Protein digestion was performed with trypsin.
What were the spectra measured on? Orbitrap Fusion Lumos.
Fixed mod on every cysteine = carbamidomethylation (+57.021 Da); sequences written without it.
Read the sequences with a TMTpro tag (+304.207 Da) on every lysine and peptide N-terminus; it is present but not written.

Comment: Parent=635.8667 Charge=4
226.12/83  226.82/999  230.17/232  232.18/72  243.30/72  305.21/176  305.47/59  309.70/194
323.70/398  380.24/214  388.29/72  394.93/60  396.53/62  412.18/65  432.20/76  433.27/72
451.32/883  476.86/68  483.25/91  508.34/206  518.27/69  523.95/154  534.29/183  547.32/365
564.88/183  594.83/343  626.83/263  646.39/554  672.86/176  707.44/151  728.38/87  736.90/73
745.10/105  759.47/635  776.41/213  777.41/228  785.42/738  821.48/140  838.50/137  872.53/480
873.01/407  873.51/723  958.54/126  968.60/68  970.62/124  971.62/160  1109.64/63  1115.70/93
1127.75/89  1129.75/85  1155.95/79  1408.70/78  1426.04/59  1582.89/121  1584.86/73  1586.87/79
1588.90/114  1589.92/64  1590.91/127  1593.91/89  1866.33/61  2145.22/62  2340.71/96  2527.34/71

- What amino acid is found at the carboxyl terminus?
  Lysine (K)

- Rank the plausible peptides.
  {"QNVLLVPQEGVTHNAQGK": "99%"}

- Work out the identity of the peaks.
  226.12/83 [n/a]  226.82/999 [n/a]  230.17/232 [n/a]  232.18/72 [n/a]  243.30/72 [n/a]  305.21/176 [tag ion]  305.47/59 [n/a]  309.70/194 [n/a]
323.70/398 [n/a]  380.24/214 [n/a]  388.29/72 [n/a]  394.93/60 [n/a]  396.53/62 [n/a]  412.18/65 [internal PQEG]  432.20/76 [n/a]  433.27/72 [b1]
451.32/883 [y1]  476.86/68 [n/a]  483.25/91 [n/a]  508.34/206 [y2]  518.27/69 [n/a]  523.95/154 [y12^3+]  534.29/183 [n/a]  547.32/365 [b2]
564.88/183 [n/a]  594.83/343 [n/a]  626.83/263 [n/a]  646.39/554 [b3]  672.86/176 [y10^2+]  707.44/151 [y4]  728.38/87 [y11-NH3^2+]  736.90/73 [y11^2+]
745.10/105 [n/a]  759.47/635 [b4]  776.41/213 [y12-H2O^2+]  777.41/228 [n/a]  785.42/738 [y12^2+]  821.48/140 [y5]  838.50/137 [n/a]  872.53/480 [n/a]
873.01/407 [n/a]  873.51/723 [n/a]  958.54/126 [y6]  968.60/68 [n/a]  970.62/124 [n/a]  971.62/160 [b6]  1109.64/63 [n/a]  1115.70/93 [n/a]
1127.75/89 [n/a]  1129.75/85 [n/a]  1155.95/79 [n/a]  1408.70/78 [n/a]  1426.04/59 [n/a]  1582.89/121 [n/a]  1584.86/73 [n/a]  1586.87/79 [n/a]
1588.90/114 [n/a]  1589.92/64 [n/a]  1590.91/127 [n/a]  1593.91/89 [n/a]  1866.33/61 [n/a]  2145.22/62 [n/a]  2340.71/96 [n/a]  2527.34/71 [n/a]

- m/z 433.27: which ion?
  m/z 433.27 = b1; the first residue (Q), charge 1+.

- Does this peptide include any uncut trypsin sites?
  None were missed.

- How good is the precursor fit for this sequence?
  Against the calculated m/z of 635.8665, the error is +0.4 ppm.

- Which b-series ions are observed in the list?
  b1, b2, b3, b4 and b6.